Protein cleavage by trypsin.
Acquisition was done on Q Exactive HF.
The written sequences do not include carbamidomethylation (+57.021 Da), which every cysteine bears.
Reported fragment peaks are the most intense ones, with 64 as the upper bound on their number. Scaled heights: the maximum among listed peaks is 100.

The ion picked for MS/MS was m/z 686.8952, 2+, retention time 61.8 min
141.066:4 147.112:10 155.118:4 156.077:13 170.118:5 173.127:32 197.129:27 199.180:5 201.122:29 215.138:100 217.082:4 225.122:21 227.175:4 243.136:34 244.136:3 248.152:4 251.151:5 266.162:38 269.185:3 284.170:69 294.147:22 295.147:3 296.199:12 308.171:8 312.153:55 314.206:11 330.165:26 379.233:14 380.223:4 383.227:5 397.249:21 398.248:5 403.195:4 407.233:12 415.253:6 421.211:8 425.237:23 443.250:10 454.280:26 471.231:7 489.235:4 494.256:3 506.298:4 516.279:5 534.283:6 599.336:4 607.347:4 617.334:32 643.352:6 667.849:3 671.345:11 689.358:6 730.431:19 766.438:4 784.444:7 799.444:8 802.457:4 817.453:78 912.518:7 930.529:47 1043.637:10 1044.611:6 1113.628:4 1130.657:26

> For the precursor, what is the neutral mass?
1371.776 Da, calculated as (m/z − 1.00728) × 2.

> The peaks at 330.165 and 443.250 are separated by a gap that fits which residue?
The residue matching the gap of 113.085 is leucine or isoleucine (L/I), residue mass 113.084.

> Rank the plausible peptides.
ELSLLSLYGIHK
Assignment confidence: firm, 99%

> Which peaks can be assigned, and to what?
147.112  y1
284.170  y2
397.249  y3
454.280  y4
617.334  y5
730.431  y6
817.453  y7
930.529  y8
1043.637  y9
1130.657  y10
243.136  b2
330.165  b3
443.250  b4
266.162  y2-18
380.223  y3-17
799.444  y7-18
912.518  y8-18
1113.628  y10-17
225.122  b2-18
312.153  b3-18
425.237  b4-18
215.138  a2
415.253  a4
173.127  internal LS-28
199.180  internal LL-28
201.122  internal LS
227.175  internal LL
251.151  internal IH
308.171  internal GIH
314.206  internal LSL
471.231  internal YGIH

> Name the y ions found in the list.
y1, y2, y3, y4, y5, y6, y7, y8, y9 and y10.

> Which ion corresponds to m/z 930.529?
m/z 930.529 corresponds to y8, i.e. the last 8 residues (LSLYGIHK), charge 1+.

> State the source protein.
Prostatic acid phosphatase (ACP3, P15309), residues 240 to 251.